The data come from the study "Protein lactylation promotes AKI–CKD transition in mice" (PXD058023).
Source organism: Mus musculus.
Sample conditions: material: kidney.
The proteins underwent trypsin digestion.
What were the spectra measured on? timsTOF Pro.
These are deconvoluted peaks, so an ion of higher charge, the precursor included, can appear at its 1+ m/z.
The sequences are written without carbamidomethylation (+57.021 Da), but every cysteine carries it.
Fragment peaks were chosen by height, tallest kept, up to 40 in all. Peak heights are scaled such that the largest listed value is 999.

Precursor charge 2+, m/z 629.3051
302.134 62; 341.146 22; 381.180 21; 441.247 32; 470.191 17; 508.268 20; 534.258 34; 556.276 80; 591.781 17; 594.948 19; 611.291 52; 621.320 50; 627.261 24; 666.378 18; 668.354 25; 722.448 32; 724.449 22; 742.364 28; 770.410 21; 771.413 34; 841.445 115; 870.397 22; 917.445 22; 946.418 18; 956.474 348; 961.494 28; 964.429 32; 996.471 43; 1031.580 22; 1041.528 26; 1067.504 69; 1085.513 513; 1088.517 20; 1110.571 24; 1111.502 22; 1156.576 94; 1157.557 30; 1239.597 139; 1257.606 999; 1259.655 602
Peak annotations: {"441.247": "y3", "556.276": "y4", "770.410": "y5", "841.445": "y6", "956.474": "y7", "1085.513": "y8", "302.134": "b3", "964.429": "b8", "1111.502": "b9", "1067.504": "y8-H2O", "534.258": "y8-H2O 2+", "470.191": "b5-H2O", "946.418": "b8-H2O", "1257.606": "precursor"}
Plausible peptides:
  TAEDAK[hydroxyisobutyryl]DFFK: fairly high, 90%
PTMs: hydroxyisobutyrylation on K6
Monoisotopic mass: 1256.5925 Da
Mass error: +2.5 ppm
Cleavages seen: 8 of 9
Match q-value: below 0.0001